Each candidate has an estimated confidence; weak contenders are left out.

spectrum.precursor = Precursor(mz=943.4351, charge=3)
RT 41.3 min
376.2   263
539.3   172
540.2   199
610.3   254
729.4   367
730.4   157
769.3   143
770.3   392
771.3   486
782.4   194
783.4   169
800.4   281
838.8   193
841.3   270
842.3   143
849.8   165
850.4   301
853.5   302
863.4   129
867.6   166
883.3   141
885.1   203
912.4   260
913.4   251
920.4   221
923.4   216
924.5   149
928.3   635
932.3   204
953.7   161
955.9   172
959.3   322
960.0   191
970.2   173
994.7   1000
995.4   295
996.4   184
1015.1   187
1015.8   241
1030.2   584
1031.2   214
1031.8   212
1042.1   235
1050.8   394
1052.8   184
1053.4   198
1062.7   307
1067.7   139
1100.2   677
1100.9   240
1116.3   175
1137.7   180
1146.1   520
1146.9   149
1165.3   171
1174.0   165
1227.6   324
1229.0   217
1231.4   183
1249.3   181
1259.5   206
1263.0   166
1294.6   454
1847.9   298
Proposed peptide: N[Deamidated]GAIIC[Carbamidomethyl]VAPTEEIAEEFAAAC[Carbamidomethyl]AYSNR (prob. 80%)
Measured neutral mass: 2827.283 Da
Peak identities: {"376.2": "y3+", "539.3": "y4+", "610.3": "y5+", "729.4": "b7+", "770.3": "y6+", "782.4": "b8-H2O+", "800.4": "b8+", "912.4": "y8+", "923.4": "b17++", "959.3": "b18++", "994.7": "b19++", "1015.1": "y18++", "1030.2": "b20++", "1050.8": "y19++", "1100.2": "y20++", "1259.5": "y11+"}

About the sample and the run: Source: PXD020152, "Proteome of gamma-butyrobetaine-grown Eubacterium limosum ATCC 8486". The material is from Eubacterium limosum. Sample details: strain: ATCC 8486; genome: CP019962.1; material: cells; treatment: gamma-butyrobetaine as growth substrate; dose: 50 mM; medium: defined anaerobic low salt medium. For digestion, trypsin was used. The peptides were measured on Orbitrap Fusion. Low-resolution MS/MS; allow 0.5 m/z on fragment masses.